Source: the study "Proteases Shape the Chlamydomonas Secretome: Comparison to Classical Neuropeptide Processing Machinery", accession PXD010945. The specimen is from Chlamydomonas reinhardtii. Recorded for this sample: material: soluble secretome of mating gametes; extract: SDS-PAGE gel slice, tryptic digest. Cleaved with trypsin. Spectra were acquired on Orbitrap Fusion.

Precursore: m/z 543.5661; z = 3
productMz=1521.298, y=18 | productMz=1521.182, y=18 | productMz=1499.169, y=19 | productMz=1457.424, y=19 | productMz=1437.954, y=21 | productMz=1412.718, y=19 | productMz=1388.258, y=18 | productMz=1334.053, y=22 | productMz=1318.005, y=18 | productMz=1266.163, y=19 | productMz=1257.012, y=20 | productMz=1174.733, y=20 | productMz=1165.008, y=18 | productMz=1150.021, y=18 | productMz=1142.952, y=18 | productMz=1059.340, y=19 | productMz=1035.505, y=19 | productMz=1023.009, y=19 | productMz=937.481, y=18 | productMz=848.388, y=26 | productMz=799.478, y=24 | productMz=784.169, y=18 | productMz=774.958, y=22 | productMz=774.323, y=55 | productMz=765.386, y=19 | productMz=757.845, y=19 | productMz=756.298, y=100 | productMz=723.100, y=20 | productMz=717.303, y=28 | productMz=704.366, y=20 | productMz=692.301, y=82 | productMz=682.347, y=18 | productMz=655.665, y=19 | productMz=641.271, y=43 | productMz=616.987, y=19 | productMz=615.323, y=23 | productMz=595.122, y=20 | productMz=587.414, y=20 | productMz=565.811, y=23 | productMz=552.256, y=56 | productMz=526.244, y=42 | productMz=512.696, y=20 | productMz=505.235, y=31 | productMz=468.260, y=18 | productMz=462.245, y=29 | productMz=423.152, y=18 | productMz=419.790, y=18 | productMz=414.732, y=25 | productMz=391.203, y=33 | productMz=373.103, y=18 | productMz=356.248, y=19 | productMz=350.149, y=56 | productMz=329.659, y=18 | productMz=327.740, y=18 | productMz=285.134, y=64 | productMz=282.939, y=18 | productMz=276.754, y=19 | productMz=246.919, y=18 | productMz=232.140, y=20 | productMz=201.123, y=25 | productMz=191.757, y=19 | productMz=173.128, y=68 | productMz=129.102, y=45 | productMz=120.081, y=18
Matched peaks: 120.081 -> immonium F, 232.140 -> y2, 285.134 -> b2, 350.149 -> b6-H2O++, 462.245 -> y4-CH4SO, 526.244 -> y4, 552.256 -> b5-H2O, 641.271 -> y5, 692.301 -> y6-CH4SO, 717.303 -> b6, 756.298 -> y6, 774.323 -> b7, 848.388 -> y8-CH4SO
Candidates:
#1 HFPSTM[Oxidation]GVDDFM[Oxidation]GR [99%]
PTMs: oxidation on M6 and oxidation on M12
Chemical formula: C69H101N19O23S2
Monoisotopic mass: 1627.6759 Da
Error: +0.3 ppm
Cleavages seen: 7 of 13
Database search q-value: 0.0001